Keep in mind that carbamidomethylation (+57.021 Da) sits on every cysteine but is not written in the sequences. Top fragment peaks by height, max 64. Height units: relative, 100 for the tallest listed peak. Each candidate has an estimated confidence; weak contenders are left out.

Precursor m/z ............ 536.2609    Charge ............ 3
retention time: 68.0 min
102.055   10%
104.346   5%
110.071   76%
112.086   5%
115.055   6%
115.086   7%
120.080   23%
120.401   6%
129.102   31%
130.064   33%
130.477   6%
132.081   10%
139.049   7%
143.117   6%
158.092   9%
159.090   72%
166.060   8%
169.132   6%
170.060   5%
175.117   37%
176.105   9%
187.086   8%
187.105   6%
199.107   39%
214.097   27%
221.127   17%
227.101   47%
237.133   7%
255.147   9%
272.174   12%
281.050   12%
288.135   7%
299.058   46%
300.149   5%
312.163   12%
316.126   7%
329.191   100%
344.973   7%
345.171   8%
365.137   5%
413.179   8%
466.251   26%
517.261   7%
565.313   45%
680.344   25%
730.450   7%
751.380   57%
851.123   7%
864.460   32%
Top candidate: GSPEWWIAN(+0.98)VHPGR (99%)
Molecular formula: C74H103N21O20
From protein: Large ribosomal subunit protein uL16 (rplP, Q9L0D3)
Location: 88-101
Species: Streptomyces coelicolor
Observed mass: 1605.761 Da
Residues the ladder does not order: G1-W6, P12-G13
Annotated peaks:
y1: 175.117
y3: 329.191
y4: 466.251
y5: 565.313
y6: 680.344
y7: 751.380
y8: 864.460
y1-17: 158.092
y3-17: 312.163
y9-17(2+): 517.261
internal-PE-28: 199.107
internal-PE: 227.101
internal-VH: 237.133
internal-EW: 316.126
internal-PEW: 413.179
immonium E: 102.055
immonium H: 110.071
immonium R-17: 112.086
immonium W: 159.090

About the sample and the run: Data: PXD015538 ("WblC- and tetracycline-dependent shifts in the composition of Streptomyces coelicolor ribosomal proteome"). The sample derives from Streptomyces coelicolor A3(2). Digestion protease: trypsin. The instrument in this experiment was Q Exactive; ions were fragmented by HCD.